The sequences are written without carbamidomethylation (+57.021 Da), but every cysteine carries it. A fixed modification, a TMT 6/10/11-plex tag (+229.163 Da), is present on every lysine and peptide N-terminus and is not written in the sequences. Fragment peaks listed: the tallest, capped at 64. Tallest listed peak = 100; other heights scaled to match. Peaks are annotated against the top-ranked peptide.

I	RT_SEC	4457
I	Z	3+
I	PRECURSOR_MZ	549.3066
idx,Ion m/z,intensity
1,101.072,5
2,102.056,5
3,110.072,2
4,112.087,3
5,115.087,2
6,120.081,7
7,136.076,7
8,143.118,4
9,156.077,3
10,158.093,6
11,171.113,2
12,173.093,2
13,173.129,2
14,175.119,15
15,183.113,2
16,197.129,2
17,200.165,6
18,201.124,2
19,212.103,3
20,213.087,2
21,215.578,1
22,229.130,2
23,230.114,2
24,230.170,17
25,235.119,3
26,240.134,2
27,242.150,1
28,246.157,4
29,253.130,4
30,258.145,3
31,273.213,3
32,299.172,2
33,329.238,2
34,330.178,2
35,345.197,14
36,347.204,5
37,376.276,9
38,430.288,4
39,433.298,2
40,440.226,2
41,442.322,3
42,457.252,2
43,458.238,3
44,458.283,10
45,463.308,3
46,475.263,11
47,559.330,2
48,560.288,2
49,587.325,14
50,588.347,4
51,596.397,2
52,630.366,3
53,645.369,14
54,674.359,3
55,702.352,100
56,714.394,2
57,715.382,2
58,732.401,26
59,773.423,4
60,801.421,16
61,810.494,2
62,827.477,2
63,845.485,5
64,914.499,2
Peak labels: 175.119 is y1, 246.157 is y2, 347.204 is y3, 475.263 is y4, 588.347 is y5, 645.369 is y6, 732.401 is y7, 845.485 is y8, 345.197 is b1, 458.283 is b2, 587.325 is b3, 702.352 is b4, 801.421 is b5, 914.499 is b6, 158.093 is y1-NH3, 229.130 is y2-NH3, 330.178 is y3-NH3, 457.252 is y4-H2O, 458.238 is y4-NH3, 714.394 is y7-H2O, 827.477 is y8-H2O, 430.288 is a2, 559.330 is a3, 674.359 is a4, 773.423 is a5, 143.118 is internal GI-CO, 171.113 is internal GI, 173.093 is internal TA, 173.129 is internal LS-CO, 183.113 is internal LS-H2O, 201.124 is internal LS, 212.103 is internal QT-H2O, 230.114 is internal QT, 240.134 is internal LSG-H2O, 242.150 is internal IQ, 258.145 is internal LSG, 299.172 is internal GIQ, 101.072 is imm(Q), 102.056 is imm(E), 112.087 is imm(R-NH3), 230.170 is intact tag
Proposed sequence: DIEDVLSGIQTAR
Reliability: very high, 99%
Molecular formula: C67[13C]4H121N18[15N]O25
Monoisotopic mass: 1644.8886 Da
Error: +5.7 ppm

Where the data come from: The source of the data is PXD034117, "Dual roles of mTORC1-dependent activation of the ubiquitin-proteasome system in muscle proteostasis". Material from Mus musculus was analysed. Experimental condition: material: skeletal muscle. Peptides were produced with trypsin as the protease. Instrument used: Q Exactive HF.